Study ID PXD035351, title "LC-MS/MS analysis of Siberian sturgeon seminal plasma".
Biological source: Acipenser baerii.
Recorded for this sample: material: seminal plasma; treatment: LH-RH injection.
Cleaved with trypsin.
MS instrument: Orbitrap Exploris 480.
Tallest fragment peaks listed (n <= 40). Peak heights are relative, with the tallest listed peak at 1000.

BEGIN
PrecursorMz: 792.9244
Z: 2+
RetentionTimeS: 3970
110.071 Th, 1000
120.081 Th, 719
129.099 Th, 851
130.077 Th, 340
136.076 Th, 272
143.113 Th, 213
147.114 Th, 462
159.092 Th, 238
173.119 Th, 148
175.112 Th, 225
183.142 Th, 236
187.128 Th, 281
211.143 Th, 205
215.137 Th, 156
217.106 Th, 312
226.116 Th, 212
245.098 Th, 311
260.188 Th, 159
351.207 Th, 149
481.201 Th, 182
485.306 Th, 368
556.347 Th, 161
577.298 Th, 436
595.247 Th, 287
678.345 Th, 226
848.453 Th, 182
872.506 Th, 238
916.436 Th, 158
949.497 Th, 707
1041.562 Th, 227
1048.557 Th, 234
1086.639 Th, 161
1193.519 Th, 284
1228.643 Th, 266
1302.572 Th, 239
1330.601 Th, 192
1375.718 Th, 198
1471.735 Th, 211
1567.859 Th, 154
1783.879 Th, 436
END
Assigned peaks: Imm-F at 120.081 | y1 at 147.114 | Imm-W at 159.092 | b2 at 211.143 | y4 at 485.306 | y5 at 556.347 | b7 at 916.436 | y9 at 1041.562 | y12 at 1471.735
What it could be:
- LPFWNEEIAPQIK - 99%
PTMs: none
Formula: C76H113N17O20
Mass error: -0.3 ppm
Share of listed intensity explained: 23%
Backbone bonds with an ion: 7 of 12
Measured neutral mass: 1583.834 Da
Cleavage: one end was not made by the enzyme
Stretches of unproven order: F3-W4, N5-E7, P10-I12